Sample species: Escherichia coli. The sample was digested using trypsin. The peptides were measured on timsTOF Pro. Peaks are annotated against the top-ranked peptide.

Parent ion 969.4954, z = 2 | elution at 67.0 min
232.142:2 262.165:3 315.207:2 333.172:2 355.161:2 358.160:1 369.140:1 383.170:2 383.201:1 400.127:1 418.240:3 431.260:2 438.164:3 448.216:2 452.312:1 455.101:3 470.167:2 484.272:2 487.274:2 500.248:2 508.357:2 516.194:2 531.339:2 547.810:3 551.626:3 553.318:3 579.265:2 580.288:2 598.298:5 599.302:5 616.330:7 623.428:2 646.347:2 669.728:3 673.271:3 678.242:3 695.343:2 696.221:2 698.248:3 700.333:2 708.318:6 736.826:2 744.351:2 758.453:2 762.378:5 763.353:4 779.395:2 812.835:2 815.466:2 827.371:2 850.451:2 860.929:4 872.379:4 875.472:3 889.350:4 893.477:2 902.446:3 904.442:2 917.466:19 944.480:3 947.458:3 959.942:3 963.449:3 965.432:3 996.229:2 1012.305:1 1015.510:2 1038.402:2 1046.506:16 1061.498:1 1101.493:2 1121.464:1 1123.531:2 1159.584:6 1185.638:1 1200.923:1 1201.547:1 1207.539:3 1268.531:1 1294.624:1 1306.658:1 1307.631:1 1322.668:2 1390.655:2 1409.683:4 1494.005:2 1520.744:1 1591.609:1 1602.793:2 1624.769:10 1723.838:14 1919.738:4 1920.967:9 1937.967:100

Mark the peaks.
232.142 is y2 +GR, 418.240 is y4 +VS, 646.347 is y6 +DI, 917.466 is y9 +GDV, 1046.506 is y10 +E, 1159.584 is y11 +I, 1322.668 is y12 +Y, 1409.683 is y13 +S, 762.378 is y14++ +N, 1624.769 is y15 +T, 1723.838 is y16 +V, 616.330 is b6, 779.395 is b7 +Y, 1520.744 is b14, 599.302 is b6-NH3, 1061.498 is b10-NH3, 1390.655 is b13-NH3, 1602.793 is b15-NH3, 1937.967 is prec

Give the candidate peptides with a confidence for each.
1. TLVTNSYIEGDVDIVSGR 0.99